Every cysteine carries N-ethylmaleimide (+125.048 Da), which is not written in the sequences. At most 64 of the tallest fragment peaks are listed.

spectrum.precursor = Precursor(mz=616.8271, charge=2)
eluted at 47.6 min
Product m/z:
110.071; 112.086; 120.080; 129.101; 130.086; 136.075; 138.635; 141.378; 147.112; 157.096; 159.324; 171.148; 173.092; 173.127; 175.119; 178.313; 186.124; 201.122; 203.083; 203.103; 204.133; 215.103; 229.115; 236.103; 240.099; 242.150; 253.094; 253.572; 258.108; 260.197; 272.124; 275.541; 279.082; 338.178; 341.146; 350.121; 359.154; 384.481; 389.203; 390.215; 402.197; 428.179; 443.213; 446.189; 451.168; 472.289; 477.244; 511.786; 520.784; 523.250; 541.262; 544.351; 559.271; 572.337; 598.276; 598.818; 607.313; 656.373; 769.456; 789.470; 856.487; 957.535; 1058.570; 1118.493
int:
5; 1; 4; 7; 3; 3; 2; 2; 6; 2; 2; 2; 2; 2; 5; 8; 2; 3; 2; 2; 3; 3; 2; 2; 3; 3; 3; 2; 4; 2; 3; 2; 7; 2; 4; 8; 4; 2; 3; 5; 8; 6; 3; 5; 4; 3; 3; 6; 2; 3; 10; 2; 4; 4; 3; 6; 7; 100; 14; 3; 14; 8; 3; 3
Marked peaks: 175.12 y1+ +R, 472.29 y4+ +PLS, 656.37 y6+ +PS, 769.46 y7+ +L, 856.49 y8+ +S, 957.54 y9+ +T, 258.11 b3-H2O+, 359.15 b4-H2O+, 446.19 b5-H2O+, 559.27 b6-H2O+, 173.13 internal-SL-CO, 201.12 internal-SL, 203.10 internal-TT, 112.09 immonium R-NH3
Suggested sequence: SSTTSLPSPLSR 99%
Modifications: none; Chemical formula: C51H89N15O20; Calculated monoisotopic mass: 1231.6408 Da; Mass error: -1.0 ppm; Bonds covered: 6 of 11; Precursor neutral mass: 1231.640 Da; Residues the ladder does not order: S1-T3, P7-S8, P9-S11

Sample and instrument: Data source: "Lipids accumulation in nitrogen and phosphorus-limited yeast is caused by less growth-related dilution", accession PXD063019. Organisms in this study: Yarrowia lipolytica and Rhodotorula toruloides. Conditions of this sample: strain: IFO0880; material: cells; method: label-free data-dependent acquisition, Orbitrap Fusion Lumos. Digestion protease: trypsin. Precursors were fragmented using HCD.